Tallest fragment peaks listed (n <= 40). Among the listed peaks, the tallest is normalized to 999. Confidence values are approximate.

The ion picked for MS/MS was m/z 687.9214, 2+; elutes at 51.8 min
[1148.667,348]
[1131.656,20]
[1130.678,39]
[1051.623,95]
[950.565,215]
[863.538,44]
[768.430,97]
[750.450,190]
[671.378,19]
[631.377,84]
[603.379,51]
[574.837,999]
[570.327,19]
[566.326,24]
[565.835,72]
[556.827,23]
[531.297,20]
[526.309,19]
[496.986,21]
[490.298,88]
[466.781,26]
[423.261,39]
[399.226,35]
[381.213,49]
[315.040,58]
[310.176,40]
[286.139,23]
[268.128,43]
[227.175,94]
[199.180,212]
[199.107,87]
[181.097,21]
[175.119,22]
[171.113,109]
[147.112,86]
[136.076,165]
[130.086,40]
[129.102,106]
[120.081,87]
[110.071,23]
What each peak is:
147.112 → y(1)
490.298 → y(4)
603.379 → y(5)
750.450 → y(6)
863.538 → y(7)
950.565 → y(8)
1051.623 → y(9)
526.309 → y(9)^2
1148.667 → y(10)
574.837 → y(10)^2
631.377 → y(11)^2
227.175 → b(2)
129.102 → y(1)-18
130.086 → y(1)-17
423.261 → y(7)-18^2
466.781 → y(8)-18^2
565.835 → y(10)-18^2
566.326 → y(10)-17^2
199.180 → a(2)
171.113 → internal PT-28
181.097 → internal PT-18
199.107 → internal PT
268.128 → internal PTS-18
286.139 → internal PTS
399.226 → internal LPTS
120.081 → F immonium
Peptide: ILPTSIFLTNKK, probability 99%
Mods: none; Formula: C65H111N15O17; Calculated monoisotopic mass: 1373.8282 Da; Matched intensity: 84%; Organism: Homo sapiens

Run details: The sample originates from Homo sapiens. Peptides were fragmented with HCD.